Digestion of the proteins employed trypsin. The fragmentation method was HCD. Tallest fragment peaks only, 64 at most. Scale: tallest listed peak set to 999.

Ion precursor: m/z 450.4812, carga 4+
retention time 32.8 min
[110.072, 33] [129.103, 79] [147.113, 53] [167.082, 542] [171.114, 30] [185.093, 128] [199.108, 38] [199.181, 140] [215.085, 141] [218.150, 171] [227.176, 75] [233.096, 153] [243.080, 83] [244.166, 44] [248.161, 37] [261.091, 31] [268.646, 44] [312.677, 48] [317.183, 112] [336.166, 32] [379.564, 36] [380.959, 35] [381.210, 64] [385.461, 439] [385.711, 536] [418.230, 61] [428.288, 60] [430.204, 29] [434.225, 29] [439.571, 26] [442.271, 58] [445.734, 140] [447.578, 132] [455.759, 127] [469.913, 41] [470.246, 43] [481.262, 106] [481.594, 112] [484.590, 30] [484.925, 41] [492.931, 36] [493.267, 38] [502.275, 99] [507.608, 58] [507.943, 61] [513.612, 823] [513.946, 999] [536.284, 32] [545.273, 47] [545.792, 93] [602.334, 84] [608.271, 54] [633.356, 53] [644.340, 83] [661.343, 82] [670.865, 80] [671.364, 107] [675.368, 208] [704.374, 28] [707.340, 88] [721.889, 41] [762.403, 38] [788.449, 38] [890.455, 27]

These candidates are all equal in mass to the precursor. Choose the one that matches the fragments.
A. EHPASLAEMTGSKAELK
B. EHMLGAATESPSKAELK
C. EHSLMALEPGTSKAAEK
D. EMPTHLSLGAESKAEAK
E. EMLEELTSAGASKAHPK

D: EMPTHLSLGAESKAEAK.

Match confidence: high
Ions assigned:
y1	147.113
y2	218.150
y4	418.230
y6	633.356
y6(2+)	317.183
y7	762.403
y9	890.455
y9(2+)	445.734
y10(2+)	502.275
y11(2+)	545.792
y12(2+)	602.334
y13(2+)	670.865
y13(3+)	447.578
y14(3+)	481.262
y15(3+)	513.612
y15(4+)	385.461
b2	261.091
y1-18	129.103
y10-18(2+)	493.267
b2-18	243.080
a2	233.096
int(PTH)	336.166
int(PTHLS)	536.284
imm(H)	110.072
y15(4+) isotope	385.711
y14(3+) isotope	481.594
y15(3+) isotope	513.946
y13(2+) isotope	671.364